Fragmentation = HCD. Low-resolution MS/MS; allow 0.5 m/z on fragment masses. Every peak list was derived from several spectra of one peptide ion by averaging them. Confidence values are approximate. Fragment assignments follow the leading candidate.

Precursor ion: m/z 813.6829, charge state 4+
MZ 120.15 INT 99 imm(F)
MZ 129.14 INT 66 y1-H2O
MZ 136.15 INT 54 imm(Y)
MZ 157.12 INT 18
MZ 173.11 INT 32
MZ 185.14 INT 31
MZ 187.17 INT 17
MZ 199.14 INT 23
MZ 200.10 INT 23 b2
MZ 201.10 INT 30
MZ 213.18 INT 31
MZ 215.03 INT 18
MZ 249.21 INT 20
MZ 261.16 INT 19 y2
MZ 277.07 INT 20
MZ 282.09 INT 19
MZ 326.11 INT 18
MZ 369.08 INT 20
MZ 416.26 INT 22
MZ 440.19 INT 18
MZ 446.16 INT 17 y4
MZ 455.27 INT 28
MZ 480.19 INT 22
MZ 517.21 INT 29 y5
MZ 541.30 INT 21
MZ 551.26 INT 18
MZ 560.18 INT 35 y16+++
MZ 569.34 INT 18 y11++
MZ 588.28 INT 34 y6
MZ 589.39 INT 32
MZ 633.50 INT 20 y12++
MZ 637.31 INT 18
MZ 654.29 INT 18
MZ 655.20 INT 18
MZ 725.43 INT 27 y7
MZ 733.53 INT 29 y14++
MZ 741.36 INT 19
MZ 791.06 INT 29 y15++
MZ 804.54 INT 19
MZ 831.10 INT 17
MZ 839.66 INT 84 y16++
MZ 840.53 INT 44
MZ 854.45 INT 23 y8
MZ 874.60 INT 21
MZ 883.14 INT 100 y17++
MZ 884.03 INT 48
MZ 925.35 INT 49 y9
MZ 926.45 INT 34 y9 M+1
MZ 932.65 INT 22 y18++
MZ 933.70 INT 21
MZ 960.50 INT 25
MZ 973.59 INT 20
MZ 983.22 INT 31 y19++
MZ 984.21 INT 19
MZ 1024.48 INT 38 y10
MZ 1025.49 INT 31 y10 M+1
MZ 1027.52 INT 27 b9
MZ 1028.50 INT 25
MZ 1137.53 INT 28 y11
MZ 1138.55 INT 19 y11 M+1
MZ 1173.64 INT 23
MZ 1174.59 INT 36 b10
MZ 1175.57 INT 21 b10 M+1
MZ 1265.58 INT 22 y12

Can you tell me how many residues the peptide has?
Residue count: 30.

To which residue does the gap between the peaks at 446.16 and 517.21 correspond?
Difference 71.05, in line with alanine (A) (residue mass 71.04).

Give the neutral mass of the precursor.
The neutral mass is 3250.702 Da, from (m/z − 1.00728) × 4.

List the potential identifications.
AKYIYIAGFFLTVSPDSIQLVAEHAAANNK
Reliability: high, 99%

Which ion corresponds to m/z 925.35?
The signal at m/z 925.35 corresponds to y9, namely the last 9 residues (AEHAAANNK), charge 1+.

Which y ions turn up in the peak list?
y2, y4, y5, y6, y7, y8, y9, y10, y11, y12, y14, y15, y16, y17, y18 and y19.

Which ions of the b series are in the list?
b2, b9 and b10.

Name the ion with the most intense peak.
It is y17++ at m/z 883.14: the last 17 residues (SPDSIQLVAEHAAANNK), charge 2+.